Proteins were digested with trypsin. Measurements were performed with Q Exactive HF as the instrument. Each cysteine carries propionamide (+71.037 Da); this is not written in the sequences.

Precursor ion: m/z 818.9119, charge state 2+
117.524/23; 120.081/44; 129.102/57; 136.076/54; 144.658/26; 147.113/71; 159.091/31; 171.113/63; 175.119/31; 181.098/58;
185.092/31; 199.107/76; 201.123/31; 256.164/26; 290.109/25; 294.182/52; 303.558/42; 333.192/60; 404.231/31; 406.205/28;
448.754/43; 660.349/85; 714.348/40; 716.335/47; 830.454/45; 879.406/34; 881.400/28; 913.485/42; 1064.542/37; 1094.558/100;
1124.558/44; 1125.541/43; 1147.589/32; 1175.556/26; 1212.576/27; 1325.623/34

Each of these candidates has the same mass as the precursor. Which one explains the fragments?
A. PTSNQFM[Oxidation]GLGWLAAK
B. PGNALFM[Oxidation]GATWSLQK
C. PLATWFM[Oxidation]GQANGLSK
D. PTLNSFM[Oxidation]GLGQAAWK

Answer: D, PTLNSFM[Oxidation]GLGQAAWK. Matched b and y ions: 2 for A, 1 for B, 1 for C and 8 for D.

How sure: 99%
Marked peaks:
147.113,y1+
333.192,y2+
404.231,y3+
660.349,y6+
830.454,y8+
1124.558,y10+
1325.623,y12+
199.107,b2+
129.102,y1-H2O+
913.485,y9-CH4SO+
1147.589,y11-CH4SO+
181.098,b2-H2O+
294.182,b3-H2O+
171.113,a2+
120.081,immonium F
159.091,immonium W